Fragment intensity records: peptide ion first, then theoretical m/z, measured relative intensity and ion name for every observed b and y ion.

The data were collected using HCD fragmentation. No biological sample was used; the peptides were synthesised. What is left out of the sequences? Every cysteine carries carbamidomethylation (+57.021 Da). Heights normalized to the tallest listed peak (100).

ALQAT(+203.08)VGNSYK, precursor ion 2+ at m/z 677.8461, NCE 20
(147.113, 8) [y(1)]
(185.128, 46) [b(2)]
(310.176, 7) [y(2)]
(313.187, 81) [b(3)]
(384.224, 48) [b(4)]
(397.208, 12) [y(3)]
(511.251, 17) [y(4)]
(568.273, 100) [y(5)]
(585.786, 33) [y(9) 2+]
(667.341, 50) [y(6)]
(971.468, 17) [y(7)]
(1042.505, 28) [y(8)]
(1170.564, 9) [y(9)]

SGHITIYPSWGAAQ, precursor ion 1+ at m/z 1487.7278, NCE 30
(282.120, 60) [b(3)]
(395.204, 47) [b(4)]
(496.251, 69) [b(5)]
(532.251, 15) [y(5)]
(609.336, 69) [b(6)]
(716.336, 100) [y(7)]
(772.399, 83) [b(7)]
(879.400, 59) [y(8)]
(1270.621, 11) [b(12)]
(1341.659, 10) [b(13)]

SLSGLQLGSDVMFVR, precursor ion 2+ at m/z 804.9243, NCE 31
(175.119, 10) [y(1)]
(201.123, 17) [b(2)]
(274.187, 6) [y(2)]
(288.155, 4) [b(3)]
(345.177, 10) [b(4)]
(421.256, 8) [y(3)]
(458.261, 7) [b(5)]
(552.296, 9) [y(4)]
(586.320, 4) [b(6)]
(651.365, 24) [y(5)]
(699.404, 2) [b(7)]
(766.392, 8) [y(6)]
(853.424, 16) [y(7)]
(910.445, 100) [y(8)]
(1023.529, 70) [y(9)]
(1151.588, 45) [y(10)]
(1264.672, 6) [y(11)]
(1321.693, 10) [y(12)]
(1408.725, 11) [y(13)]

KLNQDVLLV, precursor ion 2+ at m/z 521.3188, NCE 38
(118.086, 44) [y(1)]
(231.170, 50) [y(2)]
(242.186, 6) [b(2)]
(242.648, 1) [b(4) 2+]
(300.161, 10) [b(5) 2+]
(356.229, 8) [b(3)]
(484.288, 14) [b(4)]
(599.315, 82) [b(5)]
(698.383, 100) [b(6)]
(811.467, 64) [b(7)]
(924.551, 5) [b(8)]

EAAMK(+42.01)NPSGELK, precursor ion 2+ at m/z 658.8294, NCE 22
(147.113, 9) [y(1)]
(201.087, 11) [b(2)]
(260.197, 15) [y(2)]
(272.124, 22) [b(3)]
(389.239, 2) [y(3)]
(403.165, 7) [b(4)]
(446.261, 8) [y(4)]
(457.751, 9) [y(8) 2+]
(523.271, 38) [y(9) 2+]
(533.293, 4) [y(5)]
(558.790, 63) [y(10) 2+]
(573.270, 20) [b(5)]
(594.308, 8) [y(11) 2+]
(630.346, 90) [y(6)]
(687.313, 12) [b(6)]
(744.389, 100) [y(7)]
(784.366, 1) [b(7)]
(871.398, 1) [b(8)]
(914.494, 55) [y(8)]
(1045.535, 26) [y(9)]
(1057.462, 6) [b(10)]
(1116.572, 14) [y(10)]
(1170.546, 5) [b(11)]

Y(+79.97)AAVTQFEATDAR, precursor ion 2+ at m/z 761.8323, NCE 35
(175.119, 11) [y(1)]
(246.156, 60) [y(2)]
(315.074, 100) [b(2)]
(361.183, 5) [y(3)]
(386.111, 51) [b(3)]
(462.231, 7) [y(4)]
(485.180, 3) [b(4)]
(533.268, 21) [y(5)]
(586.227, 3) [b(5)]
(662.310, 20) [y(6)]
(809.379, 45) [y(7)]
(937.437, 28) [y(8)]
(1038.485, 98) [y(9)]
(1137.553, 25) [y(10)]
(1208.591, 8) [y(11)]

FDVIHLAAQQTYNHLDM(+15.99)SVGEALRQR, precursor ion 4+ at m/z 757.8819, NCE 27
(175.119, 12) [y(1)]
(263.103, 49) [b(2)]
(310.182, 5) [y(8) 3+]
(322.204, 14) [y(5) 2+]
(362.171, 91) [b(3)]
(415.236, 2) [y(7) 2+]
(464.770, 2) [y(8) 2+]
(475.255, 12) [b(4)]
(498.269, 7) [b(9) 2+]
(508.286, 2) [y(9) 2+]
(509.928, 16) [y(13) 3+]
(547.942, 9) [y(14) 3+]
(562.298, 5) [b(10) 2+]
(581.803, 23) [y(10) 2+]
(602.297, 7) [y(15) 3+]
(612.314, 56) [b(5)]
(612.822, 9) [b(11) 2+]
(635.979, 9) [y(16) 3+]
(639.317, 100) [y(11) 2+]
(678.666, 5) [y(17) 3+]
(694.354, 7) [b(12) 2+]
(695.859, 30) [y(12) 2+]
(721.352, 35) [y(18) 3+]
(725.398, 49) [b(6)]
(734.021, 5) [b(19) 3+]
(745.031, 40) [y(19) 3+]
(764.388, 28) [y(13) 2+]
(768.710, 84) [y(20) 3+]
(796.435, 23) [b(7)]
(806.405, 65) [y(21) 3+]
(819.905, 12) [b(14) 2+]
(821.410, 37) [y(14) 2+]
(852.091, 84) [y(22) 3+]
(867.472, 14) [b(8)]
(876.447, 5) [b(15) 2+]
(889.786, 19) [y(23) 3+]
(902.942, 23) [y(15) 2+]
(933.960, 5) [b(16) 2+]
(953.465, 21) [y(16) 2+]
(995.531, 12) [b(9)]
(1017.495, 14) [y(17) 2+]
(1117.043, 5) [y(19) 2+]
(1123.589, 2) [b(10)]
(1152.561, 12) [y(20) 2+]
(1209.103, 5) [y(21) 2+]
(1501.743, 2) [b(13)]

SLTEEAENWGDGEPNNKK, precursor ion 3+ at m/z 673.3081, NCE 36
(147.113, 15) [y(1)]
(201.123, 64) [b(2)]
(275.208, 11) [y(2)]
(300.677, 8) [y(5) 2+]
(302.171, 8) [b(3)]
(389.251, 11) [y(3)]
(479.733, 5) [y(9) 2+]
(503.294, 5) [y(4)]
(572.773, 5) [y(10) 2+]
(600.346, 100) [y(5)]
(629.794, 8) [y(11) 2+]
(694.315, 6) [y(12) 2+]
(729.389, 5) [y(6)]
(729.834, 7) [y(13) 2+]
(786.410, 34) [y(7)]
(901.437, 15) [y(8)]
(909.400, 5) [y(16) 2+]
(958.459, 59) [y(9)]
(1144.538, 24) [y(10)]
(1258.581, 12) [y(11)]